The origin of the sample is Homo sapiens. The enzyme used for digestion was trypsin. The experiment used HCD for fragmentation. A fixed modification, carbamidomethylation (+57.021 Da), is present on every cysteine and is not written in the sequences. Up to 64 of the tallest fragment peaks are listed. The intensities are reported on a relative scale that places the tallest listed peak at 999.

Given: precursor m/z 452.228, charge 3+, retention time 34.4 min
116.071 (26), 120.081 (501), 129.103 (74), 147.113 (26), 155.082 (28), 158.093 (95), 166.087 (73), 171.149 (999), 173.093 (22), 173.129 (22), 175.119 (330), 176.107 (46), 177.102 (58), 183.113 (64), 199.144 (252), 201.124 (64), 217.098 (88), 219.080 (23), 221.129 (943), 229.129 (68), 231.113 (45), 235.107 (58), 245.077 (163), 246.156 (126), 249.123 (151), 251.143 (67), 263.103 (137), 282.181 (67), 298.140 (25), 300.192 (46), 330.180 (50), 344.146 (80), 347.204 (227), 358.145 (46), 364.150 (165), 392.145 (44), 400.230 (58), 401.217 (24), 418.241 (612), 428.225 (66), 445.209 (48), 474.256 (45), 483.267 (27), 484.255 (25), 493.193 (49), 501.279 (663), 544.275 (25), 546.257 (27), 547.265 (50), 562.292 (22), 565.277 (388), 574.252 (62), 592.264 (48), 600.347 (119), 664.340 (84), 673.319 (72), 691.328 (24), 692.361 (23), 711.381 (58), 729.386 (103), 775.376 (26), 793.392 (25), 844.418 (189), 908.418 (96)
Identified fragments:
175.119 y1 +R
246.156 y2 +A
347.204 y3 +T
418.241 y4 +A
565.277 y5 +M(ox)
664.340 y6 +V
793.392 y7 +E
908.418 y8 +D
199.144 b2 +VV
300.192 b3 +T
562.292 b5 +FD
691.328 b6 +E
158.093 y1-NH3
229.129 y2-NH3
330.180 y3-NH3
400.230 y4-H2O
401.217 y4-NH3
501.279 y5-CH4SO
547.265 y5-H2O
600.347 y6-CH4SO
729.386 y7-CH4SO
775.376 y7-H2O
844.418 y8-CH4SO
282.181 b3-H2O
544.275 b5-H2O
673.319 b6-H2O
171.149 a2
155.082 int. AT-H2O
173.093 int. AT
173.129 int. VT-CO
183.113 int. VT-H2O
201.124 int. VT
219.080 int. M(ox)A
221.129 int. TF-CO
231.113 int. TF-H2O
235.107 int. FD-CO
245.077 int. DE
249.123 int. TF
263.103 int. FD
344.146 int. DEV
364.150 int. TFD
392.145 int. FDE
493.193 int. TFDE
120.081 imm. F
Best candidate: VVTFDEVM(ox)ATAR
Assignment confidence: 0.99
Modifications: oxidation on M8; Elemental formula: C58H95N15O20S; Monoisotopic mass: 1353.6599 Da; Share of listed intensity explained: 89%; Bonds covered: 10 of 11; Source protein: T-complex protein 11-like protein 2 (TCP11L2, Q8N4U5); Order not shown by the fragments: none